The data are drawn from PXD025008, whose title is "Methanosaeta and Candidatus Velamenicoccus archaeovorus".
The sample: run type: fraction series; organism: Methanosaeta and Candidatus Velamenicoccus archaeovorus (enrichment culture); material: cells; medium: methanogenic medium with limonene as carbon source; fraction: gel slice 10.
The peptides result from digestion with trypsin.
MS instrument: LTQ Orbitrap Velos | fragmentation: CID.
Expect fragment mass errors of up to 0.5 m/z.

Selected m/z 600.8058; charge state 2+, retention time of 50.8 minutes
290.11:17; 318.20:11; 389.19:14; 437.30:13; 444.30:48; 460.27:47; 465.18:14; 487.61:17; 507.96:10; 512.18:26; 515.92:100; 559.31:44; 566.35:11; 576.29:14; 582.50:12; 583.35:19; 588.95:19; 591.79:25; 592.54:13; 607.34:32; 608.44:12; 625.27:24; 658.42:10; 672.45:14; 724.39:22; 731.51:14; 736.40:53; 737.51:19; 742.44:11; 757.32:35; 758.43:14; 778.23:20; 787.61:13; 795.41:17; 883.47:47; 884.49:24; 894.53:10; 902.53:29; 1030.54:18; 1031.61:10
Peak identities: {"318.20": "b3", "437.30": "a4", "444.30": "y4", "465.18": "b4", "515.92": "y8^2", "566.35": "a5", "576.29": "b5-H2O", "591.79": "precursor-H2O^2", "607.34": "y5", "608.44": "y5+i", "736.40": "y6", "737.51": "y6+i", "757.32": "b6", "758.43": "b6+i", "883.47": "y7", "884.49": "y7+i", "1030.54": "y8", "1031.61": "y8+i"}
Peptide: VAFFEYPATR
Certainty: 99%
Share of listed intensity explained: 54%; Backbone bonds with an ion: 5 of 9